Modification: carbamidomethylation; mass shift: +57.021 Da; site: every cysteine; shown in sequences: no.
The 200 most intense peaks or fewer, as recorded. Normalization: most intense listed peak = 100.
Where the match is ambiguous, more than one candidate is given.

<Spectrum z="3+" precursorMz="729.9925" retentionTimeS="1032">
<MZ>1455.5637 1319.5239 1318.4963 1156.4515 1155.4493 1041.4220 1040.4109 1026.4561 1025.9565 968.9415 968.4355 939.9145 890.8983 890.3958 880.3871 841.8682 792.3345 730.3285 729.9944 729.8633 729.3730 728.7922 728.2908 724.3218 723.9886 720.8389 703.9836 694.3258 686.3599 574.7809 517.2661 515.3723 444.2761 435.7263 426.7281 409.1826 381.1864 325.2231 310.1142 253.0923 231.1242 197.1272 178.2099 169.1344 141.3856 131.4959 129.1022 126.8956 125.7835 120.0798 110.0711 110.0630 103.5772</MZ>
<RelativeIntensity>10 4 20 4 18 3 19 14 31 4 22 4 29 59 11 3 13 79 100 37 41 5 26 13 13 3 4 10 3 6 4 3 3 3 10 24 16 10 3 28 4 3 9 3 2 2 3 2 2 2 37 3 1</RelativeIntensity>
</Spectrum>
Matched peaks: 694.33 y6, 880.39 y8 +GE, 1040.41 y9 +C, 1155.45 y10 +D, 1318.50 y11 +Y, 1455.56 y12 +H, 728.29 y12++, 792.33 y13++ +K, 841.87 y14++ +V, 890.40 y15++ +P, 939.91 y16++ +V, 968.44 y17++ +G, 1025.96 y18++ +D, 253.09 b2 +HD, 310.11 b3 +G, 409.18 b4 +V, 435.73 b8++, 517.27 b9++ +Y, 574.78 b10++ +D, 426.73 b8-H2O++, 381.19 a4, 723.99 parent-H2O+++, 729.99 parent+++, 169.13 int. VP-CO, 197.13 int. VP, 325.22 int. PVK, 110.07 H immonium, 120.08 F immonium, 724.32 parent-H2O+++ isotope, 728.79 y12++ isotope, 730.33 parent+++ isotope, 890.90 y15++ isotope, 968.94 y17++ isotope, 1026.46 y18++ isotope, 1041.42 y9 isotope, 1156.45 y10 isotope
Rank 1: HDGVPVKHYDCGESGNNFR (confidence 0.99)
Modified residues: only the fixed ones | Molecular formula: C92H134N30O31S | Theoretical neutral mass: 2186.9552 Da | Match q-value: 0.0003 | Order not shown by the fragments: G12-E13, S14-R19

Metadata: Sample conditions: run type: standard; material: synthetic tryptic peptide pool. Peptides were fragmented with HCD and the spectra were recorded on Orbitrap Fusion ETD. Origin: chemical peptide synthesis.